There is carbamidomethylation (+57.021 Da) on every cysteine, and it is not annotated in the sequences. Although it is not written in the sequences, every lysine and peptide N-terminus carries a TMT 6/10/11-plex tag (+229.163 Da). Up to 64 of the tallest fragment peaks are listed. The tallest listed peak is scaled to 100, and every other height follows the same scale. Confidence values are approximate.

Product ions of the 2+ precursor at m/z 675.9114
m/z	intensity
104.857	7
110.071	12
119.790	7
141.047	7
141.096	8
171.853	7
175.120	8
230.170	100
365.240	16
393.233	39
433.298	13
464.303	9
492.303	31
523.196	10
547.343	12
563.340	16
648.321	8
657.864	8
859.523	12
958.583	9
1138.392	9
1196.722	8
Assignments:
- 230.170: intact tag
- 365.240: a1+
- 393.233: b1+
- 433.298: y2+
- 464.303: a2+
- 492.303: b2+
- 547.343: y3+
- 563.340: b3+
- 859.523: y6+
- 958.583: y7+
Ranked matches:
1) YVALQNGK 0.98
Molecular formula: C56[13C]8H105N13[15N]2O16; Calculated mass: 1349.8073 Da; Error: +0.7 ppm; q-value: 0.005; Neutral mass: 1349.808 Da

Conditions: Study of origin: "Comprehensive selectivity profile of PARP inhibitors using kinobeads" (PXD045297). The sample analysed here came from Homo sapiens. Conditions of this sample: material: lysate mix of HEK293, K-562, HepG2 cells and placenta; method: kinobeads pull-down, TMT labelled. Enzyme used for proteolysis: trypsin.